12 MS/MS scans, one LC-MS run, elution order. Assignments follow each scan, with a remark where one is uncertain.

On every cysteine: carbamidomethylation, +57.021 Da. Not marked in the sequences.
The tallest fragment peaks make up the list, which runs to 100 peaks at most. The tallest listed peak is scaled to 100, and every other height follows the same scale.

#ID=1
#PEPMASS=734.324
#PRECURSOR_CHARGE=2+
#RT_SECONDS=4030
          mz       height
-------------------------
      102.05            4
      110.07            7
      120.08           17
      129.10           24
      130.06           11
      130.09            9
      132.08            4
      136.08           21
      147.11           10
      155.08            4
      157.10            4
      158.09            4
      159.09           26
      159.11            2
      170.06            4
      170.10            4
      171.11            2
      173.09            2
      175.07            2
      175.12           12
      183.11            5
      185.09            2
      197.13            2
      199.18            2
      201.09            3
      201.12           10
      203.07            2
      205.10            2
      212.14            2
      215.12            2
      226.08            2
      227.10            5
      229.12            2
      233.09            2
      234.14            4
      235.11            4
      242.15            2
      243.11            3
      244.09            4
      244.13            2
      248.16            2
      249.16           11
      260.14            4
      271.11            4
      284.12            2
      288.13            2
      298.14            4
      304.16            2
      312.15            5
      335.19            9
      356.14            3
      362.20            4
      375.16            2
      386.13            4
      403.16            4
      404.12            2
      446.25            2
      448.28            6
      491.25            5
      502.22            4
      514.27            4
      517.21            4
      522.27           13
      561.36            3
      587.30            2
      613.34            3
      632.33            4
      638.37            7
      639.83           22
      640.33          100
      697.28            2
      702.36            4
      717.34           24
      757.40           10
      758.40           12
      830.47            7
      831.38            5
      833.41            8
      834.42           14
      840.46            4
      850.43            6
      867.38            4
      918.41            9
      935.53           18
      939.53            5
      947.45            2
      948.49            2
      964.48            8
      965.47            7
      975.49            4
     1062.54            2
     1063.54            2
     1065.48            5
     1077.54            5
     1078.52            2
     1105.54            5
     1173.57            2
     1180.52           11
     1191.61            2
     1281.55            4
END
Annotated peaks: 102.05 = immonium E, 120.08 = immonium F, 129.10 = y_1-H2O, 130.09 = y_1-NH3, 147.11 = y_1, 159.09 = immonium W, 260.14 = a_2, 288.13 = b_2, 356.14 = int(PEE), 362.20 = y_3, 375.16 = a_3, 386.13 = b_3-NH3, 403.16 = b_3, 491.25 = y_4, 717.34 = y_6, 831.38 = y_7, 918.41 = y_8, 1065.48 = y_9, 1180.52 = y_10, 1281.55 = y_11
Top hit: WTN(+0.98)FSNPEESQK, 99%
Modifications: deamidation on N3
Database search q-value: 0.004
Order taken from the database: P7-E8, S10-Q11

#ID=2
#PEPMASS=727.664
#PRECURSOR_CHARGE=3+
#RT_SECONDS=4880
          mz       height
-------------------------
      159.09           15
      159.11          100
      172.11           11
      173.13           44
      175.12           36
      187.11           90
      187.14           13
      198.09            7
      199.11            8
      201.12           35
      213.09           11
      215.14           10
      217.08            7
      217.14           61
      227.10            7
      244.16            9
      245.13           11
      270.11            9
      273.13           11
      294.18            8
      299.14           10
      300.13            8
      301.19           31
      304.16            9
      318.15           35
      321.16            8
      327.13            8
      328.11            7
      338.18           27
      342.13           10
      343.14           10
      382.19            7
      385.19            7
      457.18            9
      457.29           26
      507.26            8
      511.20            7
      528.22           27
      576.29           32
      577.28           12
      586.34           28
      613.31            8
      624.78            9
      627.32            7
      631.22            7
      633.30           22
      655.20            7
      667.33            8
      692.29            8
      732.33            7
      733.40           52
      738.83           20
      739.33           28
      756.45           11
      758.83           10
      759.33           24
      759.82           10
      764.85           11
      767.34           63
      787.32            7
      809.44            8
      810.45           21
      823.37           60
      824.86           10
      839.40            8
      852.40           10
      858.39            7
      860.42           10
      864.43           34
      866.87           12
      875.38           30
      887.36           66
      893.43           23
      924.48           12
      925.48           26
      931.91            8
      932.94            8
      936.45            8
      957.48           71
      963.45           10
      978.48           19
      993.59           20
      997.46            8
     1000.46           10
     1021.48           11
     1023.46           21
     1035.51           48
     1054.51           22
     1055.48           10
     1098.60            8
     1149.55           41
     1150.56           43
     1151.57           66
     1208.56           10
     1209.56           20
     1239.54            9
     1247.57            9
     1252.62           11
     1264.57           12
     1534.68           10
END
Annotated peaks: 159.11 = a_2, 187.11 = b_2, 270.11 = int(DGP), 301.19 = y_3, 318.15 = b_3, 328.11 = int(PDD), 457.29 = y_4, 586.34 = y_5, 733.40 = y_6, 738.83 = y_13(2+), 739.33 = y_13(2+) isotope, 758.83 = y_14-NH3(2+), 759.33 = y_14-NH3(2+) isotope, 767.34 = y_14(2+), 824.86 = y_15(2+), 864.43 = y_7, 866.87 = y_16-NH3(2+), 875.38 = y_16(2+), 931.91 = y_17(2+), 978.48 = y_8, 997.46 = y_18(2+), 1035.51 = y_9, 1149.55 = y_10, 1150.56 = y_10 isotope, 1264.57 = y_11
Top hit: SVMITDGPDDNGNMFERPGK picked at isotope +1, 99%
Modifications: none
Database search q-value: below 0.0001
Taxon: Mytilus edulis
Order taken from the database: S1-V2, P8-D9, P18-K20

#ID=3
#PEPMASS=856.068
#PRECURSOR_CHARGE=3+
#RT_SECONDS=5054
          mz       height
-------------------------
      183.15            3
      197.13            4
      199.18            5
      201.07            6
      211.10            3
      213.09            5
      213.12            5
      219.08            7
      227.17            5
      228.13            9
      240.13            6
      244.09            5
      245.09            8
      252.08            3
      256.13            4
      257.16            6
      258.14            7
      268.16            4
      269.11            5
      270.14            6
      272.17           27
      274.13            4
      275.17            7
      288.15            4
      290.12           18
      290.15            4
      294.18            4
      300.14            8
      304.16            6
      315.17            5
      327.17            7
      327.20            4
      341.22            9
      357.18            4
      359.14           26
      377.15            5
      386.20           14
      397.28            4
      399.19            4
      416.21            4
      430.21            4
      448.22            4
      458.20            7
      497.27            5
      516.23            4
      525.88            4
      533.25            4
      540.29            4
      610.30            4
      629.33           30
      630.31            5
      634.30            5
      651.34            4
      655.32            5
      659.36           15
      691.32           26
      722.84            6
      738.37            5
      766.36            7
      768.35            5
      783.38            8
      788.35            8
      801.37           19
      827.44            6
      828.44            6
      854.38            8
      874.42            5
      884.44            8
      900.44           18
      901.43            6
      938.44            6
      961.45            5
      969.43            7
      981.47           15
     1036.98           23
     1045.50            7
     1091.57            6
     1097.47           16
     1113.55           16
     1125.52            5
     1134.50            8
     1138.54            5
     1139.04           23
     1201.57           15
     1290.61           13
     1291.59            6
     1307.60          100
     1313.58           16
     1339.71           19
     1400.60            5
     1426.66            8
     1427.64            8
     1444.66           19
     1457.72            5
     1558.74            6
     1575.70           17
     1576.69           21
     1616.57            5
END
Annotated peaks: 201.07 = int(MS-H2O), 219.08 = int(MS), 228.13 = int(VQ), 244.09 = int(NE), 257.16 = y_2-H2O, 258.14 = y_2-NH3, 269.11 = int(MH), 270.14 = int(SSL-H2O), 275.17 = y_2, 288.15 = int(SSL), 290.12 = b_3, 315.17 = int(SVQ), 357.18 = int(INE), 359.14 = b_4-H2O, 377.15 = b_4, 386.20 = y_3-H2O, 416.21 = int(QSSL), 458.20 = b_5-H2O, 516.23 = y_4-NH3, 533.25 = y_4, 634.30 = y_5, 691.32 = y_6, 722.84 = y_12(2+), 783.38 = b_15-NH3(2+), 788.35 = y_13(2+), 854.38 = y_7, 981.47 = y_17(2+), 1036.98 = y_18-NH3(2+), 1045.50 = y_18(2+), 1097.47 = y_9, 1138.54 = y_20(2+), 1139.04 = y_20(2+) isotope, 1307.60 = y_11, 1426.66 = y_12-H2O, 1427.64 = y_12-NH3, 1444.66 = y_12, 1575.70 = y_13, 1576.69 = y_13 isotope
Top hit: SAMSVQSSLVMHPINEYGTEEQK picked at isotope +1, 90%; or SAMSVQ(+0.98)SSLVMHPINEYGTEEQK, 5%
The extra dalton could be deamidation or an isotope peak.
Modifications: none
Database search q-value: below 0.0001
Order taken from the database: S1-M3, S7-V10, P13-I14, N15-E16, Q22-K23

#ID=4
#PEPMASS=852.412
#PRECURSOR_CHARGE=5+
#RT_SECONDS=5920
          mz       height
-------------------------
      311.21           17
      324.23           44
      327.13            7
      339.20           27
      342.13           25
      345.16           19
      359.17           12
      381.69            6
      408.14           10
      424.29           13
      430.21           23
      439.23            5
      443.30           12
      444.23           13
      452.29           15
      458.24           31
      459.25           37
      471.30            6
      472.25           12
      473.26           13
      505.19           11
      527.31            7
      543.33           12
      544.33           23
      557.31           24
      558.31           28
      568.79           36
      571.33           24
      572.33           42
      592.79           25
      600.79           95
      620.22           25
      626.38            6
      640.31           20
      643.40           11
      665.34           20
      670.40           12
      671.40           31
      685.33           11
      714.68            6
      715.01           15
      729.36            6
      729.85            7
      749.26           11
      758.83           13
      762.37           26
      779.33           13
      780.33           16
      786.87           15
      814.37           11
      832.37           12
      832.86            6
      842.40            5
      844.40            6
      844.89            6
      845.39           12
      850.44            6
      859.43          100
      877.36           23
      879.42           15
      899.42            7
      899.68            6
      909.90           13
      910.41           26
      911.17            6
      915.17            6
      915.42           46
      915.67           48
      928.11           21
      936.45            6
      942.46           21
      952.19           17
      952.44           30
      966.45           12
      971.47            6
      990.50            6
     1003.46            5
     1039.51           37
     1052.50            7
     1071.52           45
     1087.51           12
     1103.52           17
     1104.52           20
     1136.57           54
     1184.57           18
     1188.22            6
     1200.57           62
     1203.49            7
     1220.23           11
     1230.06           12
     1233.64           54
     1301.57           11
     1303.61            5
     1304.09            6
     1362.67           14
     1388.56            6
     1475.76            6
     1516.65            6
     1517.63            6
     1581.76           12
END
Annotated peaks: 311.21 = a_4, 324.23 = int(PII), 327.13 = int(PND), 339.20 = b_4, 342.13 = int(PDE), 381.69 = y_6(2+), 408.14 = int(DEY), 424.29 = a_5, 439.23 = y_3, 452.29 = b_5, 471.30 = int(PIIF), 505.19 = int(PDEY), 568.79 = y_10-CH4SO(2+), 600.79 = y_10(2+), 620.22 = int(PDEYD), 640.31 = int(PNDANK), 714.68 = y_18(3+), 715.01 = y_18(3+) isotope, 729.36 = y_12(2+), 729.85 = y_12(2+) isotope, 749.26 = int(PDEYDE), 762.37 = y_6, 842.40 = y_7-NH3, 859.43 = y_7, 909.90 = y_15(2+), 910.41 = y_15(2+) isotope, 966.45 = y_16(2+), 1039.51 = y_9-CH4SO, 1071.52 = y_18(2+), 1103.52 = y_9, 1104.52 = y_9 isotope, 1136.57 = y_10-CH4SO, 1200.57 = y_10
Top hit: GAPIIFPDEYDEKPNDANKPLIMDDEKPPM(+15.99)PPPEYTR picked at isotope +2, 75%; or GAPIIFPDEYDEKPN(+0.98)DANKPLIMDDEKPPM(+15.99)PPPEYTR picked at isotope +1, 10%
The extra dalton could be deamidation or an isotope peak.

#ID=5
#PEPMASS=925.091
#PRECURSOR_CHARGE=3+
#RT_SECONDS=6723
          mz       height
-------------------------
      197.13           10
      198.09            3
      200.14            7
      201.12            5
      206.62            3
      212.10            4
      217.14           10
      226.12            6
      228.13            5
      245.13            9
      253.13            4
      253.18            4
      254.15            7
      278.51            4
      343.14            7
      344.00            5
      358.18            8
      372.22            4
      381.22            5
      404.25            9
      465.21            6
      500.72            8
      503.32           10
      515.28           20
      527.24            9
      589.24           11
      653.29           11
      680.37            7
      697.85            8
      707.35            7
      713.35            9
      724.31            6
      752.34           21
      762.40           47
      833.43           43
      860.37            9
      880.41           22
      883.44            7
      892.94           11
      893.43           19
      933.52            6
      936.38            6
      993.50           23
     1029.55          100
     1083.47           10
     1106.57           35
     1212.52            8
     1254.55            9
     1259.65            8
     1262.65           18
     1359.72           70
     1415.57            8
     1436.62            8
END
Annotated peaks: 217.14 = a_2, 228.13 = int(VAG), 245.13 = b_2, 358.18 = int(PLM(+15.99)), 404.25 = y_4, 503.32 = y_5, 515.28 = y_11(2+), 527.24 = int(PVAGSD), 589.24 = int(PLM(+15.99)CA), 713.35 = b_6, 762.40 = y_8, 833.43 = y_9, 1029.55 = y_11, 1259.65 = y_13
Top hit: MLEEPLM(+15.99)CAYCVTEPVAGSDVSGIK picked at isotope +1, 90%
Modifications: oxidation on M7
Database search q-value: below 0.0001
Taxon: Mytilus edulis
Order taken from the database: M1-L2, E3-L6, M7-V12, T13-E14, P15-V16, G18-D20, S22-K25

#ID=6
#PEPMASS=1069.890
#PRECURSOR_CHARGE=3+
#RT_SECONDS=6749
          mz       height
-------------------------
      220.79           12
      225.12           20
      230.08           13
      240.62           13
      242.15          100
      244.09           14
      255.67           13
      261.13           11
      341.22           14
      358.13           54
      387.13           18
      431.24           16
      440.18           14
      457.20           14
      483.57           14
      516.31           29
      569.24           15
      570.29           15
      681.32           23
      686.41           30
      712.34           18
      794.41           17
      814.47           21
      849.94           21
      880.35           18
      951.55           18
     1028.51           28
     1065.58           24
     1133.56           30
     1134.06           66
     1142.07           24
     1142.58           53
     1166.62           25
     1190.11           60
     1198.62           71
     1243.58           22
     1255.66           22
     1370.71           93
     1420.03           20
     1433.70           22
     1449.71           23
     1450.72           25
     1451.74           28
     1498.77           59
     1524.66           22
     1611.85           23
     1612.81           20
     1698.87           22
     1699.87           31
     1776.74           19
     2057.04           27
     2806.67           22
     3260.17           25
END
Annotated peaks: 225.12 = b_2-NH3, 230.08 = int(ND), 242.15 = b_2, 244.09 = int(DQ), 341.22 = b_3, 358.13 = int(NDQ), 457.20 = int(QVND), 516.31 = y_4, 570.29 = b_5, 681.32 = b_6-NH3, 686.41 = y_6, 794.41 = b_7-NH3, 814.47 = y_7, 849.94 = y_15(2+), 951.55 = y_8, 1028.51 = y_18(2+), 1065.58 = y_9, 1133.56 = y_20-NH3(2+), 1134.06 = y_20-NH3(2+) isotope, 1142.07 = y_20(2+), 1166.62 = y_10, 1190.11 = y_21-NH3(2+), 1198.62 = y_21(2+), 1370.71 = y_12, 1433.70 = y_25(2+), 1451.74 = b_26-NH3(2+), 1498.77 = y_13, 1611.85 = y_14, 1698.87 = y_15, 1699.87 = y_15 isotope
Top hit: IQVNDQIIQVDNQSLQGFTNHQAVEVLR picked at isotope +1, 98%
Modifications: none
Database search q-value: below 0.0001
Taxon: Mytilus edulis
Order taken from the database: I1-Q2, N4-D5, Q6-I7, Q9-V10, D11-Q13, G17-F18, A23-V24, E25-R28

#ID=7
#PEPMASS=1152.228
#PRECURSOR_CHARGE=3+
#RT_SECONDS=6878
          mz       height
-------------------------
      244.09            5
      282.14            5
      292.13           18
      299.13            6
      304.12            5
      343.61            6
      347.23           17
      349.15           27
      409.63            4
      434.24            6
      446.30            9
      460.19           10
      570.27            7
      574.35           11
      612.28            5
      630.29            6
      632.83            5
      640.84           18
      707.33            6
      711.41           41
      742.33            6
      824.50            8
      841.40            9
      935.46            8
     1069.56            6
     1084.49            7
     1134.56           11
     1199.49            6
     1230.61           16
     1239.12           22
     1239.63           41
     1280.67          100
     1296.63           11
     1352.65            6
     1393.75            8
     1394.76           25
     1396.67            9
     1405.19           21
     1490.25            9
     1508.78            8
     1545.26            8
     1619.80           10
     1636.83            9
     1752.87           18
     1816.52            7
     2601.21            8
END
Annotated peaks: 244.09 = int(QD), 292.13 = int(QY), 299.13 = int(PNS), 347.23 = y_3, 349.15 = b_3, 446.30 = y_4, 460.19 = b_4-NH3, 570.27 = int(PNNMI), 574.35 = y_5, 630.29 = b_6-NH3, 640.84 = y_11(2+), 707.33 = int(PNNMIH), 711.41 = y_6, 824.50 = y_7, 1230.61 = y_22-NH3(2+), 1239.12 = y_22(2+), 1280.67 = y_11, 1296.63 = y_23(2+), 1393.75 = y_12, 1394.76 = y_12 isotope, 1508.78 = y_13, 1619.80 = y_14-NH3, 1636.83 = y_14
Top hit: GQYQGLSQDPNSLSNLDQDLPNNMIHQVSIK picked at isotope +1, 80%

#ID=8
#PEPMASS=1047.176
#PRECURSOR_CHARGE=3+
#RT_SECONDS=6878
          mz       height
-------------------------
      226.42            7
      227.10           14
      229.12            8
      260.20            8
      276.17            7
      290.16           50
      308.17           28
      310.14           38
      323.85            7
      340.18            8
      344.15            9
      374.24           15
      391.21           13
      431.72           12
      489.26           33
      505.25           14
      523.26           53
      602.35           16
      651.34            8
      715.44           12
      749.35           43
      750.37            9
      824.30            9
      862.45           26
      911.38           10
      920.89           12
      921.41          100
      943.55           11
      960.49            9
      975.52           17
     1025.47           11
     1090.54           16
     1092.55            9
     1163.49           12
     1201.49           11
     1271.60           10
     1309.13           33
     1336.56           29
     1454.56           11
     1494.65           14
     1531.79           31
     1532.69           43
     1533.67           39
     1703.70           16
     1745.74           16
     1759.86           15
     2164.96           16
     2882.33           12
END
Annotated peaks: 227.10 = int(PE), 229.12 = int(LD), 260.20 = y_2, 290.16 = b_3-H2O, 308.17 = b_3, 340.18 = int(PEI), 344.15 = int(DID), 374.24 = y_3, 391.21 = b_4-H2O, 431.72 = b_8(2+), 489.26 = y_4, 505.25 = b_5-H2O, 523.26 = b_5, 602.35 = y_5, 715.44 = y_6, 749.35 = b_7, 862.45 = b_8, 943.55 = y_8, 975.52 = b_9, 1090.54 = b_10, 1494.65 = b_13, 1531.79 = y_13
Top hit: HAVTNPEILDECDIDDETKEVLIDNIK picked at isotope +1, 99%
Modifications: only the fixed ones
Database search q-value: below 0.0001
Taxon: Mytilus edulis
Order taken from the database: H1-V3, T4-N5, P6-E7, E11-D13, D15-K19, E20-V21, I26-K27

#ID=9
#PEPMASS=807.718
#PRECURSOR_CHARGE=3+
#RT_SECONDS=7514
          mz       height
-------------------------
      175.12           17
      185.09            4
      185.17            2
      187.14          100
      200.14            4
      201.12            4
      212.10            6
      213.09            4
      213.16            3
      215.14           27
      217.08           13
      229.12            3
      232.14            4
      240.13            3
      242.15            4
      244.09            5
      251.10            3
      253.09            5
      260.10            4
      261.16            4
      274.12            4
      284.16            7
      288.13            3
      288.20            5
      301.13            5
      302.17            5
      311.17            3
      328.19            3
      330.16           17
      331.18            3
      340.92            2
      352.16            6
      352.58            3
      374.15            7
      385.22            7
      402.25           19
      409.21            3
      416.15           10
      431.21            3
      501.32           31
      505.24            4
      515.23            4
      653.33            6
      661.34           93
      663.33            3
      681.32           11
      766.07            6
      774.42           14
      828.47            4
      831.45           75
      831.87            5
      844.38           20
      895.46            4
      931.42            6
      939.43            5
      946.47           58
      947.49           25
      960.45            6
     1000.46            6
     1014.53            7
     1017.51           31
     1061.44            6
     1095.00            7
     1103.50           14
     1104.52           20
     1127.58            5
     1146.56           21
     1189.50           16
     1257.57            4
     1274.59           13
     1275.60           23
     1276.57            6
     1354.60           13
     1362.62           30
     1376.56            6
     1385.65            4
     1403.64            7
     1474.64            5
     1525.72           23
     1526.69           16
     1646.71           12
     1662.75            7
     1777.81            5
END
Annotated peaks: 175.12 = y_1, 185.17 = int(LV-CO), 187.14 = a_2, 201.12 = int(LS), 213.16 = int(LV), 215.14 = b_2, 217.08 = int(SE), 244.09 = int(ADG), 251.10 = int(YS), 253.09 = int(DH), 260.10 = int(CV), 274.12 = int(LC), 284.16 = b_3-H2O, 288.20 = y_2, 301.13 = int(HY), 302.17 = b_3, 328.19 = int(LVD), 330.16 = int(LSE), 331.18 = y_5(2+), 352.16 = int(VDH), 374.15 = int(CVN), 385.22 = y_3-NH3, 402.25 = y_3, 416.15 = int(DHY), 431.21 = b_4, 501.32 = y_4, 661.34 = y_5, 774.42 = y_6, 831.45 = y_7, 831.87 = y_14(2+), 895.46 = b_8, 946.47 = y_8, 1017.51 = y_9, 1095.00 = y_19-NH3(2+), 1103.50 = y_19(2+), 1146.56 = y_10, 1257.57 = y_11-H2O, 1274.59 = b_11, 1275.60 = y_11, 1362.62 = y_12, 1403.64 = b_12, 1646.71 = b_15, 1662.75 = y_14, 1777.81 = y_15
Top hit: TLSELVDHYSEEADGLCVNLR picked at isotope +1, 99%
Modifications: only the fixed ones
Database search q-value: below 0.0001
Taxon: Mytilus edulis
Order taken from the database: T1-L2, L5-V6

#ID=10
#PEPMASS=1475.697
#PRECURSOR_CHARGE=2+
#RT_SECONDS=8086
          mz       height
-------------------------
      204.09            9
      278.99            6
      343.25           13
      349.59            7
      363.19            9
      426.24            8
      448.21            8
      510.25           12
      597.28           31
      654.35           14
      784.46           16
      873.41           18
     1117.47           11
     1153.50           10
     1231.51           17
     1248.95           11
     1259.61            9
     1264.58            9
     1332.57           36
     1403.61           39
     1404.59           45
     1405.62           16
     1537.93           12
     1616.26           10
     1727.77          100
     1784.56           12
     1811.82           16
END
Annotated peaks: 363.19 = y_3, 426.24 = b_5-H2O, 510.25 = y_4, 597.28 = y_5, 654.35 = b_7-NH3, 784.46 = b_8, 873.41 = y_7, 1117.47 = y_9, 1231.51 = y_10, 1332.57 = y_11, 1403.61 = y_12, 1727.77 = y_15
Top hit: GVSSLLNLYQM(+15.99)PNIATNEDEFSFSEK picked at isotope +1, 90%
Modifications: oxidation on M11
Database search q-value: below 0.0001
Taxon: Mytilus edulis
Order taken from the database: G1-L8, Y9-M11, P12-I14, E18-D19, E20-F21, S24-K26

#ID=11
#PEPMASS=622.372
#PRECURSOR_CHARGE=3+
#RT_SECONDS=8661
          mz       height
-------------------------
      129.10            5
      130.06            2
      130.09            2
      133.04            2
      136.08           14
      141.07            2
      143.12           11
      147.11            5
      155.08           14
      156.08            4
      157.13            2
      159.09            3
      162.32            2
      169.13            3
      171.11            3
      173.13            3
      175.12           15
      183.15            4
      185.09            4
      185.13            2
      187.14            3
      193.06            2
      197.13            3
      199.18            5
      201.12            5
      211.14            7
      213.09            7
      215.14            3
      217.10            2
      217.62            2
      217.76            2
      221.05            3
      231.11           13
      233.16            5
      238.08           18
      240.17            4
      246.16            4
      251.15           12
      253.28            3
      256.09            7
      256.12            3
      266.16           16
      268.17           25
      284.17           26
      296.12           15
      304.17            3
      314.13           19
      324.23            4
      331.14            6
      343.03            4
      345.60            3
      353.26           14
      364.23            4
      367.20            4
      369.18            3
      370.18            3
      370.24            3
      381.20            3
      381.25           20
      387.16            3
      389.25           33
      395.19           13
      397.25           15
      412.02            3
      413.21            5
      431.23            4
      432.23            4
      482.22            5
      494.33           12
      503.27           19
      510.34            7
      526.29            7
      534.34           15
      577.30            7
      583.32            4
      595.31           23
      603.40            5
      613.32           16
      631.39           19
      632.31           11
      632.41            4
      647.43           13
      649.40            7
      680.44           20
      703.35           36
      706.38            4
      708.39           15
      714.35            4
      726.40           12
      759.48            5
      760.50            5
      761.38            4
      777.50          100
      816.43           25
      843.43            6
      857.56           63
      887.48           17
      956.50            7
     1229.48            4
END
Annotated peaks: 129.10 = y_1-H2O, 130.09 = y_1-NH3, 147.11 = y_1, 183.15 = a_2, 211.14 = b_2, 266.16 = y_2-H2O, 268.17 = int(LPG), 284.17 = y_2, 296.12 = int(PDT-H2O), 314.13 = int(PDT), 364.23 = int(ILH), 381.25 = int(LPGI), 389.25 = y_7(2+), 397.25 = y_3, 494.33 = int(PGIIL), 510.34 = y_4, 526.29 = b_5, 595.31 = b_6-H2O, 613.32 = b_6, 631.39 = int(PGIILH), 680.44 = y_6, 708.39 = b_7-H2O, 726.40 = b_7, 777.50 = y_7, 956.50 = b_9-H2O
Top hit: LPDTVSIFTLPGIILHK picked at isotope +1, 99%
Modifications: none
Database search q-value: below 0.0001
Taxon: Mytilus edulis
Order taken from the database: L1-P2, D3-V5, F8-L10, G12-I13

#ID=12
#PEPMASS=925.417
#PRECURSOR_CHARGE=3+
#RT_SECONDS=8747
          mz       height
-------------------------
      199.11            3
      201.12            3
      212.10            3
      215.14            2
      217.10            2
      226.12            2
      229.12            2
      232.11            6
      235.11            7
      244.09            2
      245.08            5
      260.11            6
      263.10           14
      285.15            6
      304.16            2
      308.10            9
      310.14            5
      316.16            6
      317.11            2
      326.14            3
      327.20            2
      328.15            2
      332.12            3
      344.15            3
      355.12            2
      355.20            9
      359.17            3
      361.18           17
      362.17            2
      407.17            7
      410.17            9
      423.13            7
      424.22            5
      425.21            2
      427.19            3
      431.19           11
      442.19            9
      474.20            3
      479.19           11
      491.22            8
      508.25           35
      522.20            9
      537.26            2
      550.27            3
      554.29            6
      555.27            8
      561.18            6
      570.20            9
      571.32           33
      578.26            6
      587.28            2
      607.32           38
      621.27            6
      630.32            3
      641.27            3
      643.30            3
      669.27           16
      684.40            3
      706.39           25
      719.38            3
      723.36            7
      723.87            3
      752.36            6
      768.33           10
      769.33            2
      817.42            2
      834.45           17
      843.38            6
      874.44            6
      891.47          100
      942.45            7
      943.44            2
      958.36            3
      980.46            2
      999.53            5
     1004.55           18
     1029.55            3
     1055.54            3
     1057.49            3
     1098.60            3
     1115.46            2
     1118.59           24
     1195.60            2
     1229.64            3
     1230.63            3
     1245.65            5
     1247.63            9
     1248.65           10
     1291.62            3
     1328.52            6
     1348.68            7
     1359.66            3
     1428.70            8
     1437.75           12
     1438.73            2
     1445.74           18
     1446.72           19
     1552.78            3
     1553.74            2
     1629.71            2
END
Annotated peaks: 199.11 = int(PT), 232.11 = int(CV-CO), 235.11 = a_2, 244.09 = int(EN), 245.08 = int(DE), 260.11 = int(CV), 263.10 = b_2, 285.15 = int(NLG), 304.16 = y_2, 308.10 = int(FC), 310.14 = int(PTE-H2O), 317.11 = int(DNS), 327.20 = int(QVV), 328.15 = int(PTE), 344.15 = y_3-NH3, 359.17 = int(CVV), 361.18 = y_3, 407.17 = int(FCV), 410.17 = b_3, 423.13 = int(DFC), 442.19 = int(PTEN), 474.20 = int(CVVD), 491.22 = y_4-NH3, 508.25 = y_4, 522.20 = int(DFCV), 555.27 = int(PTENL), 570.20 = b_4, 607.32 = y_5, 641.27 = a_5, 669.27 = b_5, 706.39 = y_6, 723.36 = y_13(2+), 768.33 = b_6, 817.42 = y_7-NH3, 834.45 = y_7, 874.44 = y_8-NH3, 891.47 = y_8, 1004.55 = y_9, 1118.59 = y_10, 1247.63 = y_11, 1248.65 = y_11 isotope, 1328.52 = b_11, 1348.68 = y_12, 1428.70 = y_13-NH3, 1445.74 = y_13
Top hit: FDFCVVDEDNSPTENLGQVVFGER picked at isotope +1, 95%
Modifications: only the fixed ones
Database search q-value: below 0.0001
Order taken from the database: F1-D2, D7-S11, E23-R24

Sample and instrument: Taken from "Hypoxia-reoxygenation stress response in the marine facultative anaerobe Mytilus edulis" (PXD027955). In terms of species, the sample is from Mytilus edulis. Digestive gland mitochondria; Pro-Q Diamond phosphoprotein enrichment; short SDS-PAGE, in-gel reduction, alkylation, trypsin digestion, StageTip cleanup; nano-LC reversed phase ESI-MS/MS on Q Exactive Plus, label-free. Conditions of this sample: material: digestive gland mitochondria; extract: phosphoprotein enrichment; treatment: hypoxia-reoxygenation (10 min anoxia, 15 min reoxygenation). Proteolysis: trypsin.